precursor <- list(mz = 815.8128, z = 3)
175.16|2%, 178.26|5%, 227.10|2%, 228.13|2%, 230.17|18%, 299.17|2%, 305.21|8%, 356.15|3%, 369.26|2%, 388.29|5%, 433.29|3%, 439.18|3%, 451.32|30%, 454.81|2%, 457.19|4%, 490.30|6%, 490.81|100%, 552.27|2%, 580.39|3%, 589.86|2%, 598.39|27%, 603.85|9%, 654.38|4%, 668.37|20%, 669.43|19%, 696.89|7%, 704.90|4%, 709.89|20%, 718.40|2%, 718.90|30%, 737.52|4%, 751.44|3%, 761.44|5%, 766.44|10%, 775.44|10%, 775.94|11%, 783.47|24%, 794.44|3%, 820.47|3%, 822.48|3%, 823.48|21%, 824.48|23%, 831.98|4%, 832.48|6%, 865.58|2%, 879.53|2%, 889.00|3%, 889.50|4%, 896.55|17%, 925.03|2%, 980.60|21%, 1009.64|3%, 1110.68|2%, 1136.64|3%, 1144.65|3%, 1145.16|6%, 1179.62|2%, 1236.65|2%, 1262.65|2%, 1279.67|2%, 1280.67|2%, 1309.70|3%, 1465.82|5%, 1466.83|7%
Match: [TMTpro]-K[TMTpro]GADPEETILNAFK[TMTpro], near certain
Theoretical neutral mass: 2444.4097 Da; Error: +2.8 ppm; Share of listed intensity explained: 73%; From protein: Myosin regulatory light chain 2, ventricular/cardiac muscle isoform (Myl2, P51667); Location: 91-104; Termini: one end was not made by the enzyme; Order not fixed by the main ion series: G2-A3, P5-E6
Assignments: 451.32 [y1 +K[TMTpro]], 598.39 [y2 +F], 669.43 [y3 +A], 783.47 [y4 +N], 896.55 [y5 +L], 1009.64 [y6 +I], 1110.68 [y7 +T], 1465.82 [y10 +PEE], 737.52 [b1 +[TMTpro]-K[TMTpro]], 369.26 [b1²⁺], 865.58 [b3 +GA], 433.29 [b3²⁺], 980.60 [b4 +D], 490.81 [b4²⁺], 603.85 [b6²⁺ +PE], 668.37 [b7²⁺ +E], 718.90 [b8²⁺ +T], 775.44 [b9²⁺ +I], 831.98 [b10²⁺ +L], 889.00 [b11²⁺ +N], 766.44 [y4-NH3], 879.53 [y5-NH3], 709.89 [b8-H2O²⁺], 227.10 [internal-PE], 228.13 [internal-LN], 299.17 [internal-LNA], 356.15 [internal-PEE], 457.19 [internal-PEET], 305.21 [tag ion], 775.94 [b9²⁺ 13C], 832.48 [b10²⁺ 13C], 889.50 [b11²⁺ 13C], 1466.83 [y10 13C]

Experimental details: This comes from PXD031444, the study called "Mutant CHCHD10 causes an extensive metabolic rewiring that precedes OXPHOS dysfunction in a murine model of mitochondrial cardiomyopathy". Organism(s): Mus musculus. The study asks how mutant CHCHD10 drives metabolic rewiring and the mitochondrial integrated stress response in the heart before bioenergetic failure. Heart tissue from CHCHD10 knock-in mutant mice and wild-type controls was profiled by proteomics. Sample details: material: heart. Protein cleavage by trypsin. MS instrument: Orbitrap Fusion Lumos | fragmentation: HCD.